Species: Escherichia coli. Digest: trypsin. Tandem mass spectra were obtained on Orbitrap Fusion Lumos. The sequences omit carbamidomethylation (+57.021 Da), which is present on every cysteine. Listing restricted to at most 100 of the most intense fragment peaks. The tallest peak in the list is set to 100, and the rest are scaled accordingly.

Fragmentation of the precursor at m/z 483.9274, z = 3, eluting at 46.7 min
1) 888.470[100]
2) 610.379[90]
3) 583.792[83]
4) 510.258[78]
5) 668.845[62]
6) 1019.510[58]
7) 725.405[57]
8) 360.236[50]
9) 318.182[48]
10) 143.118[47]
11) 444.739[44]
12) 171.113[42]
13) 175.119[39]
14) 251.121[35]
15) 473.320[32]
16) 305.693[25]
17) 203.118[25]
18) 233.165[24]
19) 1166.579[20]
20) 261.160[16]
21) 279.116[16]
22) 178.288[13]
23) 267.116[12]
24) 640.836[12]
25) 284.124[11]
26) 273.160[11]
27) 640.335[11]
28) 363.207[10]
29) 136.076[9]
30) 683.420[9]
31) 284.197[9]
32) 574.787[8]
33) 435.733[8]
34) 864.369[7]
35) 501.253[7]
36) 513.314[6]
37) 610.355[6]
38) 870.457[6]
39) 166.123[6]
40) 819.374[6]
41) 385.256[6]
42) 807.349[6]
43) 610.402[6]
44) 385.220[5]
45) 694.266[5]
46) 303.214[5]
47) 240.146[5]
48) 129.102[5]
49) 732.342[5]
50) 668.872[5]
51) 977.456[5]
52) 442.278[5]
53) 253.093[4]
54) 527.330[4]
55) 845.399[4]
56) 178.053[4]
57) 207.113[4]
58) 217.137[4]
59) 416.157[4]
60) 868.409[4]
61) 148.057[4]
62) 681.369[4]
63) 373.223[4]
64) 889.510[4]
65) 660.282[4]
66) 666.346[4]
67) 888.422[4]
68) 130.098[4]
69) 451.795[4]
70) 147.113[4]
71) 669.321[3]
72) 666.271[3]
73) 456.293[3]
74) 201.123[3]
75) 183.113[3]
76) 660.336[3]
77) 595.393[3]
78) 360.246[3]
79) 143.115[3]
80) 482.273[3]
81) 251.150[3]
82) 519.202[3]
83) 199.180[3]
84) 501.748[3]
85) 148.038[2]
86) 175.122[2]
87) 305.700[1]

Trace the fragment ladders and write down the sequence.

The precursor ion (m/z 483.9274, charge 3+) has a neutral mass of 1448.760 Da.

The y series is read from the C-terminus and starts from water plus a proton (19.018):
y1 175.119: +156.101 = R
y2 303.214: +128.095 = K
y3 360.236: +57.022 = G
y4 473.320: +113.084 = L/I
y5 610.379: +137.059 = H
y6 725.405: +115.026 = D
y7 888.470: +163.065 = Y
y8 1019.510: +131.040 = M
y9 1166.579: +147.069 = F
End of the y ladder to MH+: 283.19 = a stretch that the mass alone does not identify

Stepping through the b ions from the N-terminus, beginning from a proton (1.007):
b2 171.113: +170.106 = a mass that would fit A + V, or G + L/I
b3 284.197: +113.084 = L/I
b 977.456: +693.259 = a stretch that the mass alone does not identify

Sequence with mass gaps: [gap 170.106]LFMYDHLGKR. Any L could be I.

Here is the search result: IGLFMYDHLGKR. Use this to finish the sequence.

- IG: calculated 170.106, observed 170.106
Whole peptide: calculated 1448.760 Da, measured 1448.760.

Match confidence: almost certain
Identified fragments: [(136.076, "imm Y"), (143.118, "a2"), (171.113, "b2"), (175.119, "y1"), (233.165, "int LF-CO"), (251.121, "int FM-CO"), (251.150, "int HL"), (253.093, "int DH"), (261.160, "int LF"), (279.116, "int FM"), (284.197, "b3"), (303.214, "y2"), (305.693, "y5 2+"), (318.182, "int GLF"), (360.236, "y3"), (363.207, "y6 2+"), (416.157, "int YDH"), (435.733, "y7-H2O 2+"), (444.739, "y7 2+"), (456.293, "y4-NH3"), (473.320, "y4"), (501.253, "y8-H2O 2+"), (501.748, "y8-NH3 2+"), (510.258, "y8 2+"), (574.787, "y9-H2O 2+"), (583.792, "y9 2+"), (610.379, "y5"), (640.335, "y10 2+"), (640.836, "y10 2+ isotope"), (660.336, "y11-NH3 2+"), (668.845, "y11 2+"), (725.405, "y6"), (870.457, "y7-H2O"), (888.470, "y7"), (977.456, "b8"), (1019.510, "y8"), (1166.579, "y9")]